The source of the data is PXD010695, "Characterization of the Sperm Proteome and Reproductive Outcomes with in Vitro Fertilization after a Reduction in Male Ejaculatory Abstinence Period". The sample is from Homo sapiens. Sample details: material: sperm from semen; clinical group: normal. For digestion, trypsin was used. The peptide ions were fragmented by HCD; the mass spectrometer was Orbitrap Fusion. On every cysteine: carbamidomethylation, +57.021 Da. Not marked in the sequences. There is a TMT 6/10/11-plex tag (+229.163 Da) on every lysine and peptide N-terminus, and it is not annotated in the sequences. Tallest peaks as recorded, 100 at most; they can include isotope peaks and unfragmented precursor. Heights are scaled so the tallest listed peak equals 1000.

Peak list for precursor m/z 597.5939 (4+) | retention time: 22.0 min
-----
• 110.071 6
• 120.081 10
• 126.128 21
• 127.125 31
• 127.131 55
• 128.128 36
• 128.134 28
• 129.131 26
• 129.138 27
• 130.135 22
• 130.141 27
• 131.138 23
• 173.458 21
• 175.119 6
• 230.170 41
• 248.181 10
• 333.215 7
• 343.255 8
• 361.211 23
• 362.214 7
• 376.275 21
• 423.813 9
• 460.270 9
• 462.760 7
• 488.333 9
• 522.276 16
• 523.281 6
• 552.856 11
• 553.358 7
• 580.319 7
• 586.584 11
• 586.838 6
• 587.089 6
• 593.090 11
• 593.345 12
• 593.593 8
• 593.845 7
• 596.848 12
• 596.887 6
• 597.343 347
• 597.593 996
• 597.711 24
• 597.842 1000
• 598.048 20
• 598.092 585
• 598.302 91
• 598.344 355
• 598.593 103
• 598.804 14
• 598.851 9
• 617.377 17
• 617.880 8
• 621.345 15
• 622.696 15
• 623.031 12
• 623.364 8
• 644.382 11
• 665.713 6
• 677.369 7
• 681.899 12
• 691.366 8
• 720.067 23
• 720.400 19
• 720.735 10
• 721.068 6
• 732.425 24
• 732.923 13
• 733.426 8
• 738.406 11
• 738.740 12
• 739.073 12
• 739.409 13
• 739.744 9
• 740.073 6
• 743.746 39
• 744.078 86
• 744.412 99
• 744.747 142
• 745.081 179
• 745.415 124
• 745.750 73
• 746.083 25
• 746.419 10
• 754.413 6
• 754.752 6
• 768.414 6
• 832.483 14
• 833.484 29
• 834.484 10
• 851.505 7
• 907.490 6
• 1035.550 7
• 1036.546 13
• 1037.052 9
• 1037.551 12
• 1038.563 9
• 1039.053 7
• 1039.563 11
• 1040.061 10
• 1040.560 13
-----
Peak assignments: y1 376.275, y3++ 423.813, y4++ 488.333, y5++ 552.856, y6++ 617.377, y7++ 681.899, y8++ 732.425, y11+++ 622.696, y12+++ 665.713, b2 522.276, b3 621.345, b4 768.414, b5++ 462.760, b5-NH3 907.490, prec-H2O++++ 593.090, prec++++ 597.593, imm. F 120.081, cleaved tag 230.170, tag reporter 126.128, tag reporter 127.125, tag reporter 127.131, tag reporter 128.128, tag reporter 128.134, tag reporter 129.131, tag reporter 129.138, tag reporter 130.135, tag reporter 130.141, tag reporter 131.138, b2 iso1 523.281, y5++ iso1 553.358, prec-H2O++++ iso1 593.345, prec-H2O++++ iso2 593.593, prec-H2O++++ iso3 593.845, prec++++ iso1 597.842, prec++++ iso2 598.092, prec++++ iso3 598.344, y6++ iso1 617.880, y11+++ iso1 623.031, y11+++ iso2 623.364, y8++ iso1 732.923, y8++ iso2 733.426
Candidate: YEVFRTEEEEKIK [0.99]
PTMs: only the fixed ones | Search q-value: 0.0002 | Protein: Ubiquitin carboxyl-terminal hydrolase isozyme L3 (UCHL3, P15374) | Residues: 62-74 | Stretches of unproven order: K11-I12